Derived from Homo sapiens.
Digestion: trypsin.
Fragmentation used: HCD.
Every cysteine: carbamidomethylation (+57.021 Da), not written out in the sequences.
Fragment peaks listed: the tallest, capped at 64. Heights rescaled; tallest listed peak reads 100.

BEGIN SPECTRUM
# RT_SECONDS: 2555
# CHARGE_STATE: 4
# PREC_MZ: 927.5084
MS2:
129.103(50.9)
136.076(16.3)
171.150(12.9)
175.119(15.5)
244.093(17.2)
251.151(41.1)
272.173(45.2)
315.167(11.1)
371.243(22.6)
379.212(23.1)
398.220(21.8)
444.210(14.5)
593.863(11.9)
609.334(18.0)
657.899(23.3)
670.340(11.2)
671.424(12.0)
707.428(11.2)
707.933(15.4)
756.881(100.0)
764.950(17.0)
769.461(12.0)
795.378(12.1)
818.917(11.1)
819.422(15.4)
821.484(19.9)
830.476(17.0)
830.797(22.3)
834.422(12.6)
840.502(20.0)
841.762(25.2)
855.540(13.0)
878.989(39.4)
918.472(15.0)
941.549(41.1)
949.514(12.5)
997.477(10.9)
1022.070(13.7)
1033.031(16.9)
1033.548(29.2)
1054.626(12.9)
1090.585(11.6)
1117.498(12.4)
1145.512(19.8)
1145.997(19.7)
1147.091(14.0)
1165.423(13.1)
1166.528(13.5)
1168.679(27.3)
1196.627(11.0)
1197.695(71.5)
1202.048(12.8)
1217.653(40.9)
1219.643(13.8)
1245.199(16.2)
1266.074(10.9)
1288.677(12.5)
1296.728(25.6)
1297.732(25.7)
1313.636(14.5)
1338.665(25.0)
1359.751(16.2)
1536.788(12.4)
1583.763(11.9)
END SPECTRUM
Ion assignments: 129.10 = y1-H2O | 136.08 = immonium Y | 171.15 = a2 | 593.86 = b10++ | 609.33 = y11++ | 657.90 = b11++ | 707.43 = b12++ | 707.93 = b12++ iso1 | 764.95 = b13++ | 821.48 = b14++ | 830.48 = b23+++ | 1033.03 = y20++ | 1147.09 = y22++ | 1196.63 = y23++ | 1217.65 = y11 | 1245.20 = b23++ | 1288.68 = y12 | 1297.73 = b11-NH3 | 1536.79 = y14
Suggested sequence: VVEKKTKPYIQVDIGGGQTKTFAPEEISAMVLTK via the M+1 peak 60%; else something unlisted 40%
Precursor neutral mass: 3706.004 Da (M+1 peak)